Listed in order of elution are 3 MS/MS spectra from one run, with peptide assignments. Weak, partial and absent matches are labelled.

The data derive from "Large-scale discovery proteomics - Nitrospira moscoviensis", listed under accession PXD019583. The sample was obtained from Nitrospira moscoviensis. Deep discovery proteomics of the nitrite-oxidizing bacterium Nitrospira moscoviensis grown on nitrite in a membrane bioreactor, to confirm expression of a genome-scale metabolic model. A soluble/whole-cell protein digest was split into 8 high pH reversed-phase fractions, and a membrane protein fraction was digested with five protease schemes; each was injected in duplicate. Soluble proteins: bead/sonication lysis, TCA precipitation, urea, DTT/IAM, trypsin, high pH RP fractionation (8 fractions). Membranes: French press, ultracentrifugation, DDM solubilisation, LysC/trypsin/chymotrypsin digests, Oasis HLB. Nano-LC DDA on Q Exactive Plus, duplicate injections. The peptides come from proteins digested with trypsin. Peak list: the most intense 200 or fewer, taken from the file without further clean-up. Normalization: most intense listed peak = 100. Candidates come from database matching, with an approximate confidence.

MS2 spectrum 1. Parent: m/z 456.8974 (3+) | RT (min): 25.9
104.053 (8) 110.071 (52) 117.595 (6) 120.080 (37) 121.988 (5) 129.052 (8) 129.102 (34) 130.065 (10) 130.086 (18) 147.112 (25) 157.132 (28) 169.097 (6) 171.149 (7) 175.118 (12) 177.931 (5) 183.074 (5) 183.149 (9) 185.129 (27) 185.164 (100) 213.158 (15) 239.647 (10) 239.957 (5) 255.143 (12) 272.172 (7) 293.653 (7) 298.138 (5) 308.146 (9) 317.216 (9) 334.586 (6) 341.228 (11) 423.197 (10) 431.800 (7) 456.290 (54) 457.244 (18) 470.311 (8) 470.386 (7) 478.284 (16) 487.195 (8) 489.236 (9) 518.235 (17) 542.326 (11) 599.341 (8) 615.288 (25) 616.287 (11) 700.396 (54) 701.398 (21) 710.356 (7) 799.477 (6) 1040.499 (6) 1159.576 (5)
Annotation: -
Peptide: not identified
Precursor neutral mass: 1367.670 Da

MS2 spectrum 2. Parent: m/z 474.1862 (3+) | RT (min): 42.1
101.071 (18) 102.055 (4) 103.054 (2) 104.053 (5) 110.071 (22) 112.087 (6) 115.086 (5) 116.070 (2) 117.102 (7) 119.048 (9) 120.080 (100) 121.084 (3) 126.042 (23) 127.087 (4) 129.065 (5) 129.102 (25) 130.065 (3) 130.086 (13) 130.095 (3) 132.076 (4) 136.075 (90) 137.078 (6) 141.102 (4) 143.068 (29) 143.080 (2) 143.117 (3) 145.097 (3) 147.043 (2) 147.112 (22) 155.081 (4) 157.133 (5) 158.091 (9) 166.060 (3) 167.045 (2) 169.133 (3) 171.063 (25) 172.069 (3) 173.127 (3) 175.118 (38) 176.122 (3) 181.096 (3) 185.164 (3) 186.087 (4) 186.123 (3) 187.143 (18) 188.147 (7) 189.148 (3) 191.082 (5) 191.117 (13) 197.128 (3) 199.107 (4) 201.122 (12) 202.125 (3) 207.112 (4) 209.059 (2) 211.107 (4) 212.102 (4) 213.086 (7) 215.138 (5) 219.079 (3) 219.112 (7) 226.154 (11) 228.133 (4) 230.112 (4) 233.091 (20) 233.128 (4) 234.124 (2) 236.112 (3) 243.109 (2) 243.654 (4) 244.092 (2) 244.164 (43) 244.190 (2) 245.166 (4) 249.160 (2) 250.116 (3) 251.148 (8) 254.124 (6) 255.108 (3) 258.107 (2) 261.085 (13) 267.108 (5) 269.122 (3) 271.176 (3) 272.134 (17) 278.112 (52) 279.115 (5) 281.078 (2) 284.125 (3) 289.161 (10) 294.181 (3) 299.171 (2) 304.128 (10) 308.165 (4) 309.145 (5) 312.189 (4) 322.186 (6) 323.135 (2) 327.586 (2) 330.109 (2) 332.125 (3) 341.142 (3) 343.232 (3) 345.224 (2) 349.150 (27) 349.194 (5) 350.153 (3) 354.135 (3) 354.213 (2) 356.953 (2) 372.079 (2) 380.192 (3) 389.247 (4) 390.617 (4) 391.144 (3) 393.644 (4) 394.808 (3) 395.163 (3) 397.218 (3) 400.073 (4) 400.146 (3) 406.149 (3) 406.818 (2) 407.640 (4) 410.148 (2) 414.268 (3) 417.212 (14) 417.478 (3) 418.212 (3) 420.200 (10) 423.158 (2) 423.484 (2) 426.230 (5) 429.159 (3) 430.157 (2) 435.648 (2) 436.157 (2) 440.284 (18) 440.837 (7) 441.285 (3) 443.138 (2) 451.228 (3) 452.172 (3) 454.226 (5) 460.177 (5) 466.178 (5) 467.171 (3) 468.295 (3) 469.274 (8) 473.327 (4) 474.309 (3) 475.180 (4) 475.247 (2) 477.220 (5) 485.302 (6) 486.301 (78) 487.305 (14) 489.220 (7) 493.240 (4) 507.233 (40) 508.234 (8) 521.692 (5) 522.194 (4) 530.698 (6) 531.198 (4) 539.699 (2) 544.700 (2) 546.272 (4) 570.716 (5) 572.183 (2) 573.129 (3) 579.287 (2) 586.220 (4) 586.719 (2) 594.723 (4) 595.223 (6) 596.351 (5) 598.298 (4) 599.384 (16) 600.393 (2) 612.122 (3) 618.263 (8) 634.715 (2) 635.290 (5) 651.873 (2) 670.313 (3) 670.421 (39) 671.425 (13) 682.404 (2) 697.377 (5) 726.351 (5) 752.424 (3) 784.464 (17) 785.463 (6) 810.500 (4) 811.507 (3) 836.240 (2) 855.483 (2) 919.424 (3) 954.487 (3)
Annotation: -
Peptide: unknown
Precursor neutral mass: 1419.537 Da
Several fragments fit a peptide of similar m/z: YNALPTLR, 2+, precursor 474.27. Ions: 175.118 y1, 278.112 b2, 349.150 b3, 486.301 y4, 599.384 y5, 670.421 y6, 784.464 y7

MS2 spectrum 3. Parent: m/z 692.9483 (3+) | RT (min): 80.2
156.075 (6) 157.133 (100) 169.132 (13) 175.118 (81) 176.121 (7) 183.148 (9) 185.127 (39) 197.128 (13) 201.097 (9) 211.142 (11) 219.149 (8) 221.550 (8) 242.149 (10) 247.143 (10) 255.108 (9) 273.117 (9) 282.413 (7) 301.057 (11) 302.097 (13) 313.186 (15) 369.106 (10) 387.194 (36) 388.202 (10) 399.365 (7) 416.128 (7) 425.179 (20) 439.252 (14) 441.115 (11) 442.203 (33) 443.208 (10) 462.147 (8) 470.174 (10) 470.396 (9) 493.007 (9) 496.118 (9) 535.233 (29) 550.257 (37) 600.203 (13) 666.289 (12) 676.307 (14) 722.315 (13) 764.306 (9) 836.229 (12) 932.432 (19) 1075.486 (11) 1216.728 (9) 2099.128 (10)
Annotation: -
Peptide: no peptide assigned
Precursor neutral mass: 2075.823 Da